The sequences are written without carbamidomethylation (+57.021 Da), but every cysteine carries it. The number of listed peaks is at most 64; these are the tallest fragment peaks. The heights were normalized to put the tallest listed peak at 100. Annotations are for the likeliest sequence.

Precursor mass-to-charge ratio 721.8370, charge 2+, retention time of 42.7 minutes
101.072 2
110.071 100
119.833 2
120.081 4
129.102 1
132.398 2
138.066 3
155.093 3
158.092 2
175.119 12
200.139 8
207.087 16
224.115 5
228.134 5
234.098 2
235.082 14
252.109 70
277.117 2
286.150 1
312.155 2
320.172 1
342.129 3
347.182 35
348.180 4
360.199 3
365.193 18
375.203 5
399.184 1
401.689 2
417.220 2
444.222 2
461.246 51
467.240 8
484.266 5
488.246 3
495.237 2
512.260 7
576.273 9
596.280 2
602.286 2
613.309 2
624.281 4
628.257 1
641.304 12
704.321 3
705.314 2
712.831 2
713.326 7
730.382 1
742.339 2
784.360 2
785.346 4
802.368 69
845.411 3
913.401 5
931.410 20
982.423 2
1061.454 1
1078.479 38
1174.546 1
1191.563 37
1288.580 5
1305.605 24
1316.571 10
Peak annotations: 101.072 (imm(Q)); 110.071 (imm(H)); 120.081 (imm(F)); 158.092 (y1-NH3); 175.119 (y1); 200.139 (internal NL-CO); 224.115 (a2); 228.134 (internal NL); 234.098 (b2-H2O); 235.082 (b2-NH3); 252.109 (b2); 277.117 (internal FE); 286.150 (y2-NH3); 342.129 (internal PED); 347.182 (b3-H2O); 360.199 (y3); 365.193 (b3); 375.203 (internal NLF); 401.689 (y7(2+)); 444.222 (y4-NH3); 461.246 (y4); 484.266 (a4); 495.237 (b4-NH3); 512.260 (b4); 576.273 (y5); 596.280 (y10(2+)); 613.309 (a5); 624.281 (b5-NH3); 628.257 (internal PEDTGQ); 641.304 (b5); 705.314 (y6); 712.831 (precursor-H2O(2+)); 713.326 (precursor-NH3(2+)); 784.360 (y7-H2O); 785.346 (y7-NH3); 802.368 (y7); 913.401 (y8-H2O); 931.410 (y8); 982.423 (b8); 1061.454 (y9-NH3); 1078.479 (y9); 1174.546 (y10-NH3); 1191.563 (y10); 1288.580 (y11-NH3); 1305.605 (y11)
ID: HNLFEPEDTGQR - very high
Modifications: none | Formula: C61H91N19O22 | Calculated mass: 1441.6586 Da | Error: +0.6 ppm | Matched intensity: 90% | Bond coverage: 10 of 11 | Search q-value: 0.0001 | From protein: Kallikrein-2 (KLK2, P20151) | Residues: 78-89 | Observed mass: 1441.659 Da

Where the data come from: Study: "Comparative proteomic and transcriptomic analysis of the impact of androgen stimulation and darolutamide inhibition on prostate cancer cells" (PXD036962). In terms of species, the sample is from Homo sapiens. Sample conditions: strain: VCaP; material: prostate cancer cell line. Proteolysis was carried out with trypsin. Tandem mass spectra were obtained on Q Exactive Plus by means of HCD fragmentation.